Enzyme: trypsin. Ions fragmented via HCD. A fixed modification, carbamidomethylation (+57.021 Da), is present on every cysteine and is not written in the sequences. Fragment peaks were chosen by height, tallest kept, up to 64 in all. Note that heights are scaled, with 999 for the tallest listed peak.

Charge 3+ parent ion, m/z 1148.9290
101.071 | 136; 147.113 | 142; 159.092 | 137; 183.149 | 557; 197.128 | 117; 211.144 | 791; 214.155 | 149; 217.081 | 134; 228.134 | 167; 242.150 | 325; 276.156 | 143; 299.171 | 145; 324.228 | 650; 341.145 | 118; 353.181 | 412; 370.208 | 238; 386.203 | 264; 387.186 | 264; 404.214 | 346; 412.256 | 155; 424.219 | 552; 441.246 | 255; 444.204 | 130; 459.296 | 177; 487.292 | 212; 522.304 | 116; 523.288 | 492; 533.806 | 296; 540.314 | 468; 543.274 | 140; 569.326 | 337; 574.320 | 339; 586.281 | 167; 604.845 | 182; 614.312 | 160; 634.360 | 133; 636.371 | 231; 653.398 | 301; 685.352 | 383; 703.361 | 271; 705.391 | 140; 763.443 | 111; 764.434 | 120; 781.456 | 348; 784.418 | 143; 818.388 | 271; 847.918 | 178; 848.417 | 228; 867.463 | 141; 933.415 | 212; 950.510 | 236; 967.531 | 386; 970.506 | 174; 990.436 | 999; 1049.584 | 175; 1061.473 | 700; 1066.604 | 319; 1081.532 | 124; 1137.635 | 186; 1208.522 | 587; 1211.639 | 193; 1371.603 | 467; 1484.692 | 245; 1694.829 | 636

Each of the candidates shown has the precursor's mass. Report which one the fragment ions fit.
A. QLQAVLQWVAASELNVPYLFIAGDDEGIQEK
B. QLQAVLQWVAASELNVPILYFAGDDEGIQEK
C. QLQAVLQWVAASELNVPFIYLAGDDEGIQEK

The answer is QLQAVLQWVAASELNVPILYFAGDDEGIQEK, option B.

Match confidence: 0.99
Matched peaks: 990.436 is y9+, 211.144 is int(PI), 1061.473 is y10+, 324.228 is int(PIL), 1694.829 is y15+, 183.149 is int(PI-CO), 424.219 is b4-NH3+, 523.288 is b5-NH3+, 540.314 is b5+, 1371.603 is y12+, 353.181 is b3-NH3+, 967.531 is b8+, 685.352 is y6-H2O+, 781.456 is b7+, 404.214 is y3+, 574.320 is y5+, 242.150 is b2+, 1066.604 is b9+, 653.398 is b6+, 703.361 is y6+, 818.388 is y7+, 387.186 is y3-NH3+, 386.203 is y3-H2O+, 441.246 is b4+, 1484.692 is y13+, 370.208 is b3+, 950.510 is b8-NH3+, 636.371 is b6-NH3+, 848.417 is y15++ isotope, 487.292 is int(PILY), 933.415 is y8+, 1137.635 is b10+, 847.918 is y15++, 1049.584 is b9-NH3+, 228.134 is int(LN), 412.256 is int(LQAV), 214.155 is a2+, 299.171 is int(QAV), 276.156 is y2+, 147.113 is y1+, 705.391 is int(PILYFA), 159.092 is W immonium, 101.071 is a1+, 217.081 is int(SE), 634.360 is int(PILYF), 764.434 is b7-NH3+, 197.128 is int(VP), 522.304 is b5-H2O+, 763.443 is b7-H2O+